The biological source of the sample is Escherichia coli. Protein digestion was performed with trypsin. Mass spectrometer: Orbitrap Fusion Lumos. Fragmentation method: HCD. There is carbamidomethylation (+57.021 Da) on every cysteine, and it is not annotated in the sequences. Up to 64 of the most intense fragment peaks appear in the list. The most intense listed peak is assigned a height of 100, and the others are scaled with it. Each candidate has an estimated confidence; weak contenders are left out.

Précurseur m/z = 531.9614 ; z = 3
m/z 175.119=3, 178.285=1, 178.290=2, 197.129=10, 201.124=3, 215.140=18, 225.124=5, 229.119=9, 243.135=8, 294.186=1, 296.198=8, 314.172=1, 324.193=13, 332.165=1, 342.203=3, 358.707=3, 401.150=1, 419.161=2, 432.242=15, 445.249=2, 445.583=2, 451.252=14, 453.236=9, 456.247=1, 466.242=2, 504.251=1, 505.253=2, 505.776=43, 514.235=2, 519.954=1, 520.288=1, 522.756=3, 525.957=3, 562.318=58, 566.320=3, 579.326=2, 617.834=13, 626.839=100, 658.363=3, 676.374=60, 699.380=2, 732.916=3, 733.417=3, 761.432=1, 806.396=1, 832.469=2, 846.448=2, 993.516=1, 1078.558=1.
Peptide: ELVELFFEE(me)IRR
How sure: toss-up
Also possible: ELVELFFEEIR(me)R (long shot); ELVELFFE(me)EIRR (long shot)
Source protein: Integration host factor subunit alpha (ihfA, P0A6X9)
Organism: Escherichia coli
Neutral mass: 1592.862 Da
Matched peaks for the leading candidate: 626.839 -> y9(2+); 676.374 -> y10(2+); 562.318 -> y8(2+); 505.776 -> y7(2+); 215.140 -> a2; 432.242 -> y6(2+); 451.252 -> y10(3+); 324.193 -> b3-18; 617.834 -> y9-18(2+); 453.236 -> b4-18; 229.119 -> internal-VE; 243.135 -> b2; 225.124 -> b2-18; 175.119 -> y1; 566.320 -> b5-18; 201.124 -> internal-VE-28; 342.203 -> b3; 525.957 -> prec-18(3+); 733.417 -> y11(2+) isotope; 732.916 -> y11(2+); 358.707 -> y5(2+); 846.448 -> y6-17; 699.380 -> y5-17; 294.186 -> y4(2+); 993.516 -> y7-17